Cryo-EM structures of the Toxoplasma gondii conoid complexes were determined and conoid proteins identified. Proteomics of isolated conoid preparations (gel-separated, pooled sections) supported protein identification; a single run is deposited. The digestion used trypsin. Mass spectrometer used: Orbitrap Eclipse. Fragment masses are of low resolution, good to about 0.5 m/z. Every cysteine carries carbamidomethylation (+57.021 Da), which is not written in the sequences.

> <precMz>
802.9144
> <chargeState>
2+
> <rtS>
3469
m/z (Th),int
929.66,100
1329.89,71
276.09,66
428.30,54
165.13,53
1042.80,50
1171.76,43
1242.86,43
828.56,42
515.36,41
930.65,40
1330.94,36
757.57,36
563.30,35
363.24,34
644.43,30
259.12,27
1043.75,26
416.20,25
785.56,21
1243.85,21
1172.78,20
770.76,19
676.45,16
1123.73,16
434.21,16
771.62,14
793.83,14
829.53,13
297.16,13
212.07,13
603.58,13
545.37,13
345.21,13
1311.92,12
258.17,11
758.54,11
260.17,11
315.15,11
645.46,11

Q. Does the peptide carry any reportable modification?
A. The answer is yes: oxidation on M1.

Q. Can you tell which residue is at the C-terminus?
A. Lysine (K)

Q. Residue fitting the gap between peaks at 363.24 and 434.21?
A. The distance between the peaks is 70.97, which fits the residue mass of alanine (A), 71.04.

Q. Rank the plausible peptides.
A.
- M(ox)QSAEITALESPAIK (confident)

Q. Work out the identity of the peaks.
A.
- 929.66: y9
- 1329.89: y13
- 276.09: b2
- 428.30: y4
- 1042.80: y10
- 1171.76: y11
- 1242.86: y12
- 828.56: y8
- 515.36: y5
- 930.65: y9 isotope
- 1330.94: y13 isotope
- 757.57: y7
- 563.30: b5
- 363.24: b3
- 644.43: y6
- 259.12: b2-NH3
- 1043.75: y10 isotope
- 416.20: b4-H2O
- 1243.85: y12 isotope
- 1172.78: y11 isotope
- 676.45: b6
- 434.21: b4
- 793.83: precursor-H2O 2+
- 829.53: y8 isotope
- 545.37: b5-H2O
- 345.21: b3-H2O
- 258.17: b2-H2O
- 758.54: y7 isotope
- 645.46: y6 isotope

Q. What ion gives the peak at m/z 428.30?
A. The ion y4 gives the peak at m/z 428.30; it corresponds to the last 4 residues (PAIK), charge 1+.

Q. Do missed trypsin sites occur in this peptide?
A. No.